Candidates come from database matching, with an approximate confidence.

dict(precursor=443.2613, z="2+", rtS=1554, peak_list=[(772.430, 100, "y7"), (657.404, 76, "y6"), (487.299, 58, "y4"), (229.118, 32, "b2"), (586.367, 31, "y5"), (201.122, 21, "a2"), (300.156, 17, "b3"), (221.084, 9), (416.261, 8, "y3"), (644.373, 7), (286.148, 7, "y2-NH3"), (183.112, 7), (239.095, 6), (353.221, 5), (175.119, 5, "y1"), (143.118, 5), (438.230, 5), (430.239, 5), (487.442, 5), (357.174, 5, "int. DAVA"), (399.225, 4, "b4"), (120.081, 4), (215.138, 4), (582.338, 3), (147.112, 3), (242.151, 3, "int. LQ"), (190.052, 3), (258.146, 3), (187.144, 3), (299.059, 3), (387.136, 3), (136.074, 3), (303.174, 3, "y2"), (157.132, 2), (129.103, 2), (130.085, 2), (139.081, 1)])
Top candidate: IDAVALQR
Confidence: 0.99
Other candidates: none in contention
Modified residues: none; Elemental formula: C38H68N12O12; Monoisotopic mass: 884.5080 Da; Precursor mass error: +0.1 ppm; Share of listed intensity explained: 80%; Bonds covered: 7 of 7; Protein's organism: Drosophila melanogaster

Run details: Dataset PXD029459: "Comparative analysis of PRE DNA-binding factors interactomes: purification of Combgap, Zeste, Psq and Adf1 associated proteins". The origin of the sample is Drosophila melanogaster. Affinity purification coupled to mass spectrometry was used to identify proteins associated with four Polycomb Response Element DNA-binding factors (Combgap, Psq, Zeste and Adf1) in Drosophila. Nuclear extracts from S2 cells were immunoprecipitated with polyclonal antibodies against each factor or with non-immune rabbit IgG as a control, each in triplicate. Conditions of this sample: strain: S2 cells; material: nuclear extract; extract: immunoprecipitation eluate. The proteins underwent trypsin digestion. The mass spectrometer was Orbitrap Fusion Lumos.